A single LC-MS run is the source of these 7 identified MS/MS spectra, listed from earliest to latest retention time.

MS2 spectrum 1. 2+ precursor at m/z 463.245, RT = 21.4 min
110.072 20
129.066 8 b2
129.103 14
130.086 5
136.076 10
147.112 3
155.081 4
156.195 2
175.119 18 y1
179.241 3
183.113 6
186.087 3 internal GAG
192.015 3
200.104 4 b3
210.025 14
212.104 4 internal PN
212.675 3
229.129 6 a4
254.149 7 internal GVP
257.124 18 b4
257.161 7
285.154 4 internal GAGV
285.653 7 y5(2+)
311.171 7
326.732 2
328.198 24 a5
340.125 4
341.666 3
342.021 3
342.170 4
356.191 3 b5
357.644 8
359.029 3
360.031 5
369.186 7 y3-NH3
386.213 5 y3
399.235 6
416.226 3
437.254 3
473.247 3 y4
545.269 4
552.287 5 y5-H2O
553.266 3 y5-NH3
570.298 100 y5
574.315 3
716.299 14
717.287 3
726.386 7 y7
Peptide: AGAGVPSPNR, 0.99
Formula: C38H64N14O13
Theoretical neutral mass: 924.4777 Da
Explained intensity: 58%
Bonds covered: 7 of 9
Neutral mass: 924.475 Da

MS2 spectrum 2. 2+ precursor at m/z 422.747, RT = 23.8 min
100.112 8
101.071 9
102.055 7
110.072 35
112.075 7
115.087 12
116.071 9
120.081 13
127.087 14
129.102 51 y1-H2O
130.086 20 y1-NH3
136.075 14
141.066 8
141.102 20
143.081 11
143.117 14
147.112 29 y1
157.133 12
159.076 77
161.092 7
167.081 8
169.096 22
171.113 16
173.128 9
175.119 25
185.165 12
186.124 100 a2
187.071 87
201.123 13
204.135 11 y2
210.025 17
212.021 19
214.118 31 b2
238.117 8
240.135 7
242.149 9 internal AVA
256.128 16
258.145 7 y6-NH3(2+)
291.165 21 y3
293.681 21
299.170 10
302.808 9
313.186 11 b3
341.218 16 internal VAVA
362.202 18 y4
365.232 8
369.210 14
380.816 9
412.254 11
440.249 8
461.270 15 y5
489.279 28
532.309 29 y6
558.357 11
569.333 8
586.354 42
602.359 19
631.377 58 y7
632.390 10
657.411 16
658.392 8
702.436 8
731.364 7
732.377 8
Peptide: NVVAVASGK, 0.99
Formula: C36H65N11O12
Theoretical neutral mass: 843.4814 Da
Explained intensity: 35%
Bonds covered: 7 of 8
Neutral mass: 843.479 Da

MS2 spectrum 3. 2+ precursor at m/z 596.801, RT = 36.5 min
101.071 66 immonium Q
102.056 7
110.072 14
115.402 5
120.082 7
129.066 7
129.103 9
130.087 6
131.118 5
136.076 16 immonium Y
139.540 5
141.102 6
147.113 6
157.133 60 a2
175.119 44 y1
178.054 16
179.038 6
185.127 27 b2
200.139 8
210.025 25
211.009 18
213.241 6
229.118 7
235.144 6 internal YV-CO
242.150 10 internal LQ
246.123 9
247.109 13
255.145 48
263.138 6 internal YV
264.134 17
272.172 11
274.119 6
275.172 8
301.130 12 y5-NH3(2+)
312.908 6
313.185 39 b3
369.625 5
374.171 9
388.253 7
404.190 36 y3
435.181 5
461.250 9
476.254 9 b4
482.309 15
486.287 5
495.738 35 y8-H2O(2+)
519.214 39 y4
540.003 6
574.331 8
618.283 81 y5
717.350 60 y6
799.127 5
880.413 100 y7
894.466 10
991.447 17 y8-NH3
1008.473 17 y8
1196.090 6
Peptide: ALQYVVDNDR, 0.99
Formula: C51H81N15O18
Theoretical neutral mass: 1191.5884 Da
Explained intensity: 65%
Bonds covered: 7 of 9
Neutral mass: 1191.587 Da

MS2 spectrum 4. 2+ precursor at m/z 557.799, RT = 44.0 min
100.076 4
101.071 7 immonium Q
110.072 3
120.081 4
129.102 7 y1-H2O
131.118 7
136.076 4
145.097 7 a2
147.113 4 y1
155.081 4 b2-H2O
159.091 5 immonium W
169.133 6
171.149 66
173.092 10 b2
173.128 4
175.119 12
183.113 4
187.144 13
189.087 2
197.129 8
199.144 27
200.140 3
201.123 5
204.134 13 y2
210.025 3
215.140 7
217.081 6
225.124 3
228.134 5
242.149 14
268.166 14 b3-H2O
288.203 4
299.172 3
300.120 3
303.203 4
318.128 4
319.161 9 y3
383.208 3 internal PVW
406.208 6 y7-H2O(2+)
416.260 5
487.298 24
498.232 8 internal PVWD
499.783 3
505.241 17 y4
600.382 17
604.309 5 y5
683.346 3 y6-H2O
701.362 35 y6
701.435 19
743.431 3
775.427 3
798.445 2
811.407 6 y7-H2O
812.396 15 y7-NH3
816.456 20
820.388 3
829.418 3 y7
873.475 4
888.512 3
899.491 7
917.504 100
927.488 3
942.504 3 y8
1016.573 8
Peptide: ATIQPVWDGK, 0.99
Formula: C51H79N13O15
Theoretical neutral mass: 1113.5819 Da
Explained intensity: 29%
Bonds covered: 8 of 9
Neutral mass: 1113.583 Da
Probable second peptide in the scan: VVTDTLAQIR [z=2] - 175.12 = y1; 199.14 = b2; 288.20 = y2; 416.26 = y3; 487.30 = y4; 600.38 = y5; 701.44 = y6; 816.46 = y7; 917.50 = y8; 1016.57 = y9

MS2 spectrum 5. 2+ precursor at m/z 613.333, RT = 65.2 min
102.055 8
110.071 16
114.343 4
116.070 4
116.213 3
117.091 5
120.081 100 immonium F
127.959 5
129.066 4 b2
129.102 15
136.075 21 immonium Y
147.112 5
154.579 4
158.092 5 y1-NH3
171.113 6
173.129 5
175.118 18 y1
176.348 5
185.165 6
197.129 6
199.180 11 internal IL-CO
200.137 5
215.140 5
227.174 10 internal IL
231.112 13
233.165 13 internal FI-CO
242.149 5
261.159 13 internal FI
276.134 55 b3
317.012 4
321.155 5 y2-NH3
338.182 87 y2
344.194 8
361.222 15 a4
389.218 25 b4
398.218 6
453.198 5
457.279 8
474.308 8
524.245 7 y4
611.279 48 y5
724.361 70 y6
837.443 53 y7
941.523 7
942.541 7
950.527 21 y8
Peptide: GAFILLSADYR, 0.99
Formula: C57H88N14O16
Theoretical neutral mass: 1224.6503 Da
Explained intensity: 77%
Bonds covered: 8 of 10
Neutral mass: 1224.651 Da

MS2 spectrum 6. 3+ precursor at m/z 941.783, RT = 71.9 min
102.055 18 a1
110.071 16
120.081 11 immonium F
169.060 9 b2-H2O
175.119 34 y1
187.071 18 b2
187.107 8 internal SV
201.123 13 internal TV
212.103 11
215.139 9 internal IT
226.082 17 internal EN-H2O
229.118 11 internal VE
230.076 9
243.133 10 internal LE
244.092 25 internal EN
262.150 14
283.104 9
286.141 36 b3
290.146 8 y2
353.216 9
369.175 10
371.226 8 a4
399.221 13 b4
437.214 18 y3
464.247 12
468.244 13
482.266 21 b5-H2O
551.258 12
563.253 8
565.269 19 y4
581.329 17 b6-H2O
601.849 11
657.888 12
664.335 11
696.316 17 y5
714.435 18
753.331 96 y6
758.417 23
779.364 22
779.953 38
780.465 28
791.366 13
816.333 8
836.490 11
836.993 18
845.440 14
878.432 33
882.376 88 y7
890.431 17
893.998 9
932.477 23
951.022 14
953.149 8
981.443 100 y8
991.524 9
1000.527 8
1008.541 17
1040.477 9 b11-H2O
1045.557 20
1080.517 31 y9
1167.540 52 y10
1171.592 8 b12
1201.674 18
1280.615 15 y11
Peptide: EGVITVEEGSGLENELSVVEGMQFDR, 0.99
Formula: C119H191N31O46S
Theoretical neutral mass: 2822.3280 Da
Explained intensity: 58%
Bonds covered: 15 of 25
Neutral mass: 2822.327 Da

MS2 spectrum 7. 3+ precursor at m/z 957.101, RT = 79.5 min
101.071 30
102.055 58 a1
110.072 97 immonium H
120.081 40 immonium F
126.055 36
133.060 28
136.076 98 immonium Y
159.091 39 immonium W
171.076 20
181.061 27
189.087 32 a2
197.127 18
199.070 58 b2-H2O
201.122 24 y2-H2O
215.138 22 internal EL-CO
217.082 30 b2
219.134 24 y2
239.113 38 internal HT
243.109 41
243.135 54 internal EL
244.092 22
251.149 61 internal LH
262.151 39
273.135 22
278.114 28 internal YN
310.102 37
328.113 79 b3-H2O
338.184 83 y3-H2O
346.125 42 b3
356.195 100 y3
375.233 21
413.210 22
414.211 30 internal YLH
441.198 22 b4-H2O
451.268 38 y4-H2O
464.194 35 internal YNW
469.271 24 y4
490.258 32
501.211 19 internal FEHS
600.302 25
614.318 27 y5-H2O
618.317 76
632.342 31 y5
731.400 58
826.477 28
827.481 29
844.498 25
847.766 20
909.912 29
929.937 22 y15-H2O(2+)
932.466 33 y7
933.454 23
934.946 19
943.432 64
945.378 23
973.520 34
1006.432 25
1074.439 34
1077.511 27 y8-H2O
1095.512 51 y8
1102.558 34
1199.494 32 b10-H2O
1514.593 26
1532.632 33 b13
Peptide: ESELEEFEHSISDLEYNWYLHTV, 0.90
Formula: C130H181N29O45
Theoretical neutral mass: 2868.2766 Da
Explained intensity: 60%
Bonds covered: 9 of 22
Neutral mass: 2868.281 Da

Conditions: The peptides result from digestion with trypsin.